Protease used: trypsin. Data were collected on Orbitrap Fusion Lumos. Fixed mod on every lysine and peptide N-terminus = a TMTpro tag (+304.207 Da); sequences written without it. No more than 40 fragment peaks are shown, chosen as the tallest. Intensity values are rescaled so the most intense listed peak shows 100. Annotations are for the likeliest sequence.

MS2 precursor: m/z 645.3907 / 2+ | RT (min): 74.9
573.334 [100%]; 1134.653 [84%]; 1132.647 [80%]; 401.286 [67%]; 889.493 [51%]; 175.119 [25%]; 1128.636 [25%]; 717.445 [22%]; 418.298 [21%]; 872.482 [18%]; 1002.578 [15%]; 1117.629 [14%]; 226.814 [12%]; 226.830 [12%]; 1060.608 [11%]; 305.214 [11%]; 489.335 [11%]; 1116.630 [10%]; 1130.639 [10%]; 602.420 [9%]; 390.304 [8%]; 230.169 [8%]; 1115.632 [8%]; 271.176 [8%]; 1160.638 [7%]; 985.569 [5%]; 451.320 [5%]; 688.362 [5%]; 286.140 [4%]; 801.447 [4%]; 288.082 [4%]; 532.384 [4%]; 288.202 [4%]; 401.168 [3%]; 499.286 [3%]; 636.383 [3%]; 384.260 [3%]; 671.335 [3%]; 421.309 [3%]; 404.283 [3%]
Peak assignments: {"y1 +R": 175.119, "y2 +I": 288.202, "y3 +L": 401.286, "y5 +GD": 573.334, "y6 +D": 688.362, "y7 +L": 801.447, "y8 +A": 872.482, "b1 +L": 418.298, "b2 +A": 489.335, "b3 +L": 602.420, "b4 +D": 717.445, "b6 +GD": 889.493, "b7 +L": 1002.578, "y2-NH3": 271.176, "y3-NH3": 384.260, "y4-NH3": 499.286, "y6-NH3": 671.335, "a1": 390.304, "precursor-H2O^2": 636.383, "LDG internal": 286.140, "DGD internal": 288.082, "LDGD internal": 401.168, "tag ion": 305.214}
Suggested sequence: LALDGDLIR
Confidence: 99%
Mods: only the fixed ones; Elemental formula: C51[13C]7H101N13[15N]2O17; Precursor error: -0.5 ppm; Intensity explained: 57%; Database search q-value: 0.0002; Observed mass: 1288.767 Da